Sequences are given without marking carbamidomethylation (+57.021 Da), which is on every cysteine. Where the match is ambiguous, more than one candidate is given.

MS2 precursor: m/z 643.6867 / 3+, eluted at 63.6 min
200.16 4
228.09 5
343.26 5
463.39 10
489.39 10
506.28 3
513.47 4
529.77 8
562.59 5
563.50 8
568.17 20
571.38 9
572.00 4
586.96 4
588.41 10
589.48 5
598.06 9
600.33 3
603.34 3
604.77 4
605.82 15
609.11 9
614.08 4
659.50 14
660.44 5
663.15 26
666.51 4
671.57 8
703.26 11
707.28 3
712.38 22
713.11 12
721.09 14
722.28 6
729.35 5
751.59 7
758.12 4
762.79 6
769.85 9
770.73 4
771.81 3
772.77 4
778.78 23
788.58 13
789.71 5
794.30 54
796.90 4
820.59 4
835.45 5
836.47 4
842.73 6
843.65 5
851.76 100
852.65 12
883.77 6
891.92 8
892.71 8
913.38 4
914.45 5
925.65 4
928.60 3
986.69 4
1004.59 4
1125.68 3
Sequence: NLDYVAKSIHEAVTKIQ [0.99]
PTMs: none; Calculated monoisotopic mass: 1928.0367 Da; Cleavages seen: 12 of 16; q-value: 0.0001; From protein: Aspartate aminotransferase, cytoplasmic (GOT1, P00504); Measured neutral mass: 1928.038 Da; Stretches of unproven order: A6-K7, S8-I9, T14-K15, I16-Q17
Fragment matches:
ion	m/z
y4	489.39
y5	588.41
y6	659.50
y7	788.58
y8	925.65
y8²⁺	463.39
y10	1125.68
y10²⁺	563.50
y12²⁺	663.15
y14²⁺	794.30
y14³⁺	529.77
y15²⁺	851.76
y15³⁺	568.17
y16³⁺	605.82
b3	343.26
b4	506.28
b9	1004.59
b12²⁺	671.57
b13²⁺	721.09
b15²⁺	835.45
a2	200.16
b10²⁺ or y5-NH3	571.38
y6 iso1	660.44
y7 iso1	789.71

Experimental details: Species sampled: Gallus gallus. The peptides result from digestion with trypsin. Instrument of acquisition: LTQ Orbitrap Velos. The fragment scans are low resolution (about ±0.5 m/z).